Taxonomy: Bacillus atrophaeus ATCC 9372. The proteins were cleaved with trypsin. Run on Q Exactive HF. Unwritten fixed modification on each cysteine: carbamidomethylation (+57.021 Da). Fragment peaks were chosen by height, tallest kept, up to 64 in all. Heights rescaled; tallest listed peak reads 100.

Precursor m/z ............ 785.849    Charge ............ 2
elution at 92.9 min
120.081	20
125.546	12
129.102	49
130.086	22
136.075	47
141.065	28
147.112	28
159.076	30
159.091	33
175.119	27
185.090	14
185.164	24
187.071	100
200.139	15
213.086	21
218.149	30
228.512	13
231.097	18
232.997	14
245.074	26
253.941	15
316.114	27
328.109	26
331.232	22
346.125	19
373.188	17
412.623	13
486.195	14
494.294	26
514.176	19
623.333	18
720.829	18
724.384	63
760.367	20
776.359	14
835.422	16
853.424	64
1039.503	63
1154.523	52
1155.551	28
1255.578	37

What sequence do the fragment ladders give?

The 2+ precursor at m/z 785.849 corresponds to a neutral mass of 1569.683 Da.

y series read C-terminus first; origin at water plus a proton (19.018):
y1 147.112: +128.094 = K
y2 218.149: +71.037 = A
y3 331.232: +113.083 = L/I
y4 494.294: +163.062 = Y
y5 623.333: +129.039 = E
y6 724.384: +101.051 = T
y7 853.424: +129.040 = E
y8 1039.503: +186.079 = W
y9 1154.523: +115.020 = D
y10 1255.578: +101.055 = T
Taking the last y ion from MH+ leaves 315.11 = a gap that fits E + W (order open)

The b series is read from the N-terminus and starts from a proton (1.007):
b? 187.071: +186.064 = a gap that fits W, or A + D, or E + G (order open)
b? 316.114: +129.043 = E

Result: [186.064 Da]ETDWETEYLAK, incomplete where a mass is shown. Mass does not tell L from I, so L stands for either.

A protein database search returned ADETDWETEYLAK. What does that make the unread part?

The gap of 186.064 is AD, calculated 186.064.
Total: 1569.683 Da calculated, 1569.683 Da from the precursor.

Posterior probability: 99%
Identified fragments: [(147.112, "y1+"), (218.149, "y2+"), (331.232, "y3+"), (494.294, "y4+"), (623.333, "y5+"), (724.384, "y6+"), (853.424, "y7+"), (1039.503, "y8+"), (1154.523, "y9+"), (1255.578, "y10+"), (187.071, "b2+"), (316.114, "b3+"), (129.102, "y1-H2O+"), (130.086, "y1-NH3+"), (200.139, "y2-H2O+"), (835.422, "y7-H2O+"), (514.176, "b5-H2O+"), (159.076, "a2+"), (213.086, "internal-ET-H2O"), (231.097, "internal-ET"), (245.074, "internal-DE"), (328.109, "internal-DET-H2O"), (346.125, "internal-DET"), (136.075, "Imm-Y"), (159.091, "Imm-W")]